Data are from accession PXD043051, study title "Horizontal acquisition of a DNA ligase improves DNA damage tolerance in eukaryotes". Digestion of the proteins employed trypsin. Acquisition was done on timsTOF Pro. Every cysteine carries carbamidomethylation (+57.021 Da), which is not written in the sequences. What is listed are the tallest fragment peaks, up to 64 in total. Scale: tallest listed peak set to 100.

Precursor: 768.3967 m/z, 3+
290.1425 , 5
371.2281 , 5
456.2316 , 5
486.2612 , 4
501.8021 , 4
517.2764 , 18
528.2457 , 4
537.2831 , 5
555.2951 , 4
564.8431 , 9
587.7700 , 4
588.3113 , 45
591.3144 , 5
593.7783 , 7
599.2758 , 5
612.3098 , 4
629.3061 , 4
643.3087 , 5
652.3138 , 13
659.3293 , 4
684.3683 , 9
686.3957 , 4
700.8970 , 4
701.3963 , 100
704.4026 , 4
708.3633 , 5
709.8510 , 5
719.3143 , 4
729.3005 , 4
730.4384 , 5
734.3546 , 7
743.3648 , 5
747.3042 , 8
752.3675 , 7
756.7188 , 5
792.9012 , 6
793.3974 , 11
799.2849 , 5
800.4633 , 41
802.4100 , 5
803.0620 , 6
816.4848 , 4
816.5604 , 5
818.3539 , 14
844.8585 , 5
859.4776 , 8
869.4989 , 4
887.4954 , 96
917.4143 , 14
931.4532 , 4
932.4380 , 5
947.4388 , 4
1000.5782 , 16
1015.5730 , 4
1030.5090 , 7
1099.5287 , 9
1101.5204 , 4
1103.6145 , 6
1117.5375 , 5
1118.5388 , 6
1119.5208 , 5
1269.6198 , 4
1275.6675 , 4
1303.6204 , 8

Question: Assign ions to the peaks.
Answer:
- 290.1425: y2 +DR
- 517.2764: y4 +NI
- 588.3113: y5 +A
- 701.3963: y6 +L
- 800.4633: y7 +V
- 887.4954: y8 +S
- 1000.5782: y9 +L
- 747.3042: b6
- 818.3539: b7 +A
- 917.4143: b8 +V
- 1030.5090: b9 +L
- 1117.5375: b10 +S
- 1303.6204: b11 +W
- 652.3138: b11(2+)
- 752.3675: b13(2+) +LS
- 684.3683: y6-17
- 869.4989: y8-18
- 729.3005: b6-18
- 1099.5287: b10-18
- 643.3087: b11-18(2+)
- 743.3648: b13-18(2+)
- 792.9012: b14-18(2+)
- 793.3974: b14-17(2+)
- 371.2281: int. AVLS
- 1118.5388: b10 isotope

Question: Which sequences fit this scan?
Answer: {"EKDGMWAVLSWLSVLANIDR": "high"}

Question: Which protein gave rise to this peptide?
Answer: phosphoglucomutase (alpha-D-glucose-1,6-bisphosphate-dependent) (VCS650_LOCUS29726, A0A815BZ36, Adineta steineri), residues 472 to 491; the same sequence is also encoded elsewhere (other genes: 6).